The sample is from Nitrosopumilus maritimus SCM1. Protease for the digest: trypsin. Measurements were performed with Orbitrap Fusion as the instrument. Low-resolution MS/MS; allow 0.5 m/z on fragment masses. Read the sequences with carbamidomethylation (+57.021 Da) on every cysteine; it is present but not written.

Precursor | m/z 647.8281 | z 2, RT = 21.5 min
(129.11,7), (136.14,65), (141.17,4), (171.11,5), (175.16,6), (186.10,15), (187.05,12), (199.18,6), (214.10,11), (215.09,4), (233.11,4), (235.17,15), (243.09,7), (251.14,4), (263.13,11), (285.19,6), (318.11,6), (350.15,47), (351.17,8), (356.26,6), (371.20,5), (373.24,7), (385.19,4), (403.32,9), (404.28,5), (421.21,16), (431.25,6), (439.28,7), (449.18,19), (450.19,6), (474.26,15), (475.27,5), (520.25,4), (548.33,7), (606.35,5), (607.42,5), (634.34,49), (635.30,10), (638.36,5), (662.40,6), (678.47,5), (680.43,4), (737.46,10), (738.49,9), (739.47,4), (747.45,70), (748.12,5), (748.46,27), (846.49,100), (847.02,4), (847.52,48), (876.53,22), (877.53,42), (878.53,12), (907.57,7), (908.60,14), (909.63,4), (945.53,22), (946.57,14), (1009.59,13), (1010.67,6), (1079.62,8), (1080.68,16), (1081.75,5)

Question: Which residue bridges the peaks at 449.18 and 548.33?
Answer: Gap 99.15: valine (V), residue mass 99.07.

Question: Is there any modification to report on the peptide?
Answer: No reportable modification.

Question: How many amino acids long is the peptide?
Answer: The peptide is 11 residues long.

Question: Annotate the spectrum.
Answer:
y1+ +R	175.16
y3+ +PT	373.24
y4+ +T	474.26
y5+ +C	634.34
y6+ +L	747.45
y7+ +V	846.49
y8+ +V	945.53
b2+ +AD	187.05
b3+ +Y	350.15
b4+ +V	449.18
b5+ +V	548.33
y3-NH3+	356.26
b4-H2O+	431.25
a4+	421.21
a5+	520.25
imm Y	136.14
b3+ 13C	351.17
b4+ 13C	450.19
y4+ 13C	475.27
y5+ 13C	635.30
y8+ 13C	946.57

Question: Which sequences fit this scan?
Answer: ADYVVLCTPTR - very high, 99%

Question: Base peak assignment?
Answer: m/z 846.49 represents y7+, namely the last 7 residues (VLCTPTR), charge 1+.

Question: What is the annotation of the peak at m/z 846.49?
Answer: That's y7+ at m/z 846.49, in other words the last 7 residues (VLCTPTR), charge 1+.

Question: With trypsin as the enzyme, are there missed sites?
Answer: Count: 0.